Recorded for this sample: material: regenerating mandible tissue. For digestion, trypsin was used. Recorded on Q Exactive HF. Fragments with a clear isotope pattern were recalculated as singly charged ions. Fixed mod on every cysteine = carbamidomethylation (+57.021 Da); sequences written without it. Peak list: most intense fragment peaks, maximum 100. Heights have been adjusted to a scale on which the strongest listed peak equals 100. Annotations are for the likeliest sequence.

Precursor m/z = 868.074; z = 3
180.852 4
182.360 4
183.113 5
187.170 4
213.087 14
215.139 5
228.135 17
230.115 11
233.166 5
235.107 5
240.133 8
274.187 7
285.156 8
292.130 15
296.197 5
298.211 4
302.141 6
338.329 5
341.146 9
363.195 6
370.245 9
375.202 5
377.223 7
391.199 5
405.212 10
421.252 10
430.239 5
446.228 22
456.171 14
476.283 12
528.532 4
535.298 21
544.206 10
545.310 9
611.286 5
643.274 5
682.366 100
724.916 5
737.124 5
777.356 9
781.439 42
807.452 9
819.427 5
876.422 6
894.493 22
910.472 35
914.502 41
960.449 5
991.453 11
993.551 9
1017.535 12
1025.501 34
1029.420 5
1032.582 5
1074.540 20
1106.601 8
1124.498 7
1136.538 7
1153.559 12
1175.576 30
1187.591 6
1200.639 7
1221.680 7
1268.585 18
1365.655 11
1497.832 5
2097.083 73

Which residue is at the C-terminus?
R = arginine.

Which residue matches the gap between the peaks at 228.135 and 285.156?
The separation is 57.021, consistent with glycine (G) at residue mass 57.021.

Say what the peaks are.
y5 682.366, y6 781.439, y7 910.472, y8 1025.501, y4 535.298, y10 1268.585, b3 228.135, PDQD internal 456.171, y9 1153.559, y11 1365.655, y3 421.252, PDQ internal 341.146, b6 545.310, b4 285.156, y9-NH3 1136.538, y2 274.187, GGIF internal 375.202

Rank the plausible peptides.
1) GIGGIFFDDLDSPDQDEVFNFVR, probability 0.99

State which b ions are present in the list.
b3, b4 and b6.

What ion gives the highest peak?
m/z 682.366 corresponds to y5, i.e. the last 5 residues (FNFVR), charge 1+.